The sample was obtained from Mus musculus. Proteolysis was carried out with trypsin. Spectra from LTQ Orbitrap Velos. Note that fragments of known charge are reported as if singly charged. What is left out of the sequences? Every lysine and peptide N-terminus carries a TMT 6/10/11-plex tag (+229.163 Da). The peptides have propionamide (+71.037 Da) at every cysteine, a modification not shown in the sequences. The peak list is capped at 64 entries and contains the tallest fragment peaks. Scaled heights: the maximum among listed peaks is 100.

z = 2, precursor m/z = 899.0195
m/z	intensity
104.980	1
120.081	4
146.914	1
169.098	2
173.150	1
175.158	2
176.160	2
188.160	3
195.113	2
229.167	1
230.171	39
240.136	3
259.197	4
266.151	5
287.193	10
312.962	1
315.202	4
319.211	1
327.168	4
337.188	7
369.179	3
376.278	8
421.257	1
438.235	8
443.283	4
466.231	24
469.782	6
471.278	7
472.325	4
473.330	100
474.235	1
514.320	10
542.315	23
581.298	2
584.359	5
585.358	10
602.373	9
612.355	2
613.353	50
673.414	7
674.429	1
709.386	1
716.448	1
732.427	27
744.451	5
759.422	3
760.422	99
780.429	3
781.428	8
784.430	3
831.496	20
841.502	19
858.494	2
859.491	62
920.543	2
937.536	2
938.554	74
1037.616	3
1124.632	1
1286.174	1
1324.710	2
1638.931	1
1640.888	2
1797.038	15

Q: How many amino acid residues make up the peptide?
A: Length: 14 residues.

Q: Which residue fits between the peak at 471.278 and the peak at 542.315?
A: Difference 71.037, in line with alanine (A) (residue mass 71.037).

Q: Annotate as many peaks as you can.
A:
120.081 → imm F
169.098 → int(PA)
195.113 → int(PP)
230.171 → whole tag
240.136 → int(PAA)
259.197 → a1+
266.151 → int(PPA)
287.193 → b1+
327.168 → int(PSAA)
337.188 → int(PPAA)
369.179 → int(PAAE)
376.278 → y1+
443.283 → a3+
466.231 → int(PPAAE)
469.782 → y7++
471.278 → b3+
473.330 → y2+
474.235 → int(PSAAF)
514.320 → a4+
542.315 → b4+
584.359 → y3-H2O+
585.358 → a5+
602.373 → y3+
613.353 → b5+
673.414 → y4+
732.427 → a6+
744.451 → y5+
760.422 → b6+
831.496 → a7+
841.502 → y6+
859.491 → b7+
920.543 → y7-H2O+
938.554 → y7+
1037.616 → y8+
1124.632 → b10+
1324.710 → b12+
1797.038 → prec+

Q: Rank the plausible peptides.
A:
- GPSAAFVPPAAEPK, very high

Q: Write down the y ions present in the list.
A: y1, y2, y3, y4, y5, y6, y7 and y8.

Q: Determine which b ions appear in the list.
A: b1, b3, b4, b5, b6, b7, b10 and b12.